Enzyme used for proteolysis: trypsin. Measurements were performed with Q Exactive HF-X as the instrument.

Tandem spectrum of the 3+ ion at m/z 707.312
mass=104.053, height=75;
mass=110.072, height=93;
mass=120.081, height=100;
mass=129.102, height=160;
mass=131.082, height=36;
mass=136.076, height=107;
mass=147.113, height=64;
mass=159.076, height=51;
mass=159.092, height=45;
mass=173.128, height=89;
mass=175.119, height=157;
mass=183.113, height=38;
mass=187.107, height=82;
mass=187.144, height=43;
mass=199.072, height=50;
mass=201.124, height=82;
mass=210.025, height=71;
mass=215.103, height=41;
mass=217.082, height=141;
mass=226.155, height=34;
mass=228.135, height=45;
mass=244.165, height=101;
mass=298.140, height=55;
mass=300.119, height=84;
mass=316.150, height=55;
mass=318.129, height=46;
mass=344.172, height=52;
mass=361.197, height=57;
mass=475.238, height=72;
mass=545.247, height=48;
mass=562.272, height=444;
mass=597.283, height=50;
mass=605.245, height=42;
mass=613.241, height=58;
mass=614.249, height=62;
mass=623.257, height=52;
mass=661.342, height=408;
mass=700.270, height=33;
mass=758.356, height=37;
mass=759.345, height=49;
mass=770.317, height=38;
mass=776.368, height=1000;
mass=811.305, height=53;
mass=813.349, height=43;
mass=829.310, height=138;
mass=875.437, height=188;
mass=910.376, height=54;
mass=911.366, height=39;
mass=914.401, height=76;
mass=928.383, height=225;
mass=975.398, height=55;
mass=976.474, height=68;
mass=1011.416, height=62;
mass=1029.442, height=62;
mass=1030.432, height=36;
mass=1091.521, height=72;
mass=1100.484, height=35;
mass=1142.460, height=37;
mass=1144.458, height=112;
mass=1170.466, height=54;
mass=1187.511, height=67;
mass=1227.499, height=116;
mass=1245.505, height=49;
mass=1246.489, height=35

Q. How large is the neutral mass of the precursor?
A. Subtract 1.00728 from the m/z and multiply the result by 3: 2118.914 Da.

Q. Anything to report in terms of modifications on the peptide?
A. The answer is no.

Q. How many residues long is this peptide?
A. Number of residues: 19.

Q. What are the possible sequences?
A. GTMGEHSEVTDTVDVSNWR
Est. probability: 90%

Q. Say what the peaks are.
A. M immonium = 104.053, H immonium = 110.072, a2 = 131.082, b2 = 159.076, W immonium = 159.092, internal VT-28 = 173.128, y1 = 175.119, internal VT-18 = 183.113, internal VS = 187.107, internal SE-18 = 199.072, internal VT = 201.124, internal VD = 215.103, internal SE = 217.082, internal SEV-18 = 298.140, internal TDT-18 = 300.119, internal SEV = 316.150, internal TDT = 318.129, y2-17 = 344.172, y2 = 361.197, y3 = 475.238, y4-17 = 545.247, y4 = 562.272, b6 = 613.241, b12-18(2+) = 614.249, b12(2+) = 623.257, y5 = 661.342, b7 = 700.270, y6-18 = 758.356, y6-17 = 759.345, y6 = 776.368, b8-18 = 811.305, b8 = 829.310, y7 = 875.437, b9-18 = 910.376, b9 = 928.383, y8 = 976.474, b10-18 = 1011.416, y9 = 1091.521, b11 = 1144.458, b12-18 = 1227.499, b12 = 1245.505

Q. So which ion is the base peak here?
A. m/z 776.368 is labelled y6, which refers to the last 6 residues (DVSNWR), charge 1+.

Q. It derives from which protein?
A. Arginine kinase (DPMN_086966, A0A9D4KRX9, Dreissena polymorpha), residues 354 to 372; number of other genes with the same peptide: 1.

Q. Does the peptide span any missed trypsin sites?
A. Zero.

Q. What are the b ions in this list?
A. b2, b6, b7, b8, b9, b11 and b12.